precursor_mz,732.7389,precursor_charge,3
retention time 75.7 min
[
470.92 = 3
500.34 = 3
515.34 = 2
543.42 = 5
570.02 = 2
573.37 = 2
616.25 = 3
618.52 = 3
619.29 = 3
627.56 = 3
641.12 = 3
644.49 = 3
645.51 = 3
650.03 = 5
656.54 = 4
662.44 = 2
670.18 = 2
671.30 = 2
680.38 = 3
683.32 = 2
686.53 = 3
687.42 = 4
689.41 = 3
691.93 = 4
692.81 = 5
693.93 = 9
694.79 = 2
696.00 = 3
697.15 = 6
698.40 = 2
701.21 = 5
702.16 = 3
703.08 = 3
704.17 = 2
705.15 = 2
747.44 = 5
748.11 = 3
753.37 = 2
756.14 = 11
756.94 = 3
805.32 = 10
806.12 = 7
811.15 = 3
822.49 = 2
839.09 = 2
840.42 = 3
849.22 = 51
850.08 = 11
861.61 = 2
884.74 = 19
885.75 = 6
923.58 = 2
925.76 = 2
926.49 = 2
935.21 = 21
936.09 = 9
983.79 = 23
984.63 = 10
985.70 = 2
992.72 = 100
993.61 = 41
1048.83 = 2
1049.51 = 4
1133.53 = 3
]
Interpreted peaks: 543.42 y5; 680.38 y6; 756.14 y13++; 805.32 y14++; 849.22 y15++; 884.74 y16++; 935.21 y17++; 992.72 y18++; 500.34 b5; 983.79 y18-H2O++
Best hit: VIDTASVQEVLTFLHTVAPR - very high
Formula: C99H162N26O30; Precursor mass error: -0.1 ppm; Matched intensity: 52%; Backbone bonds with an ion: 8 of 19; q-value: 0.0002; Residues whose order the peaks leave open: V1-I2, Q8-L14, T16-R20

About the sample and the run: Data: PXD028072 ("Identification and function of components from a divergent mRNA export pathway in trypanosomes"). Sample: Trypanosoma cruzi Dm28c. Digested with trypsin. These spectra were measured on LTQ Orbitrap XL ETD. Fragment masses are of low resolution, good to about 0.5 m/z.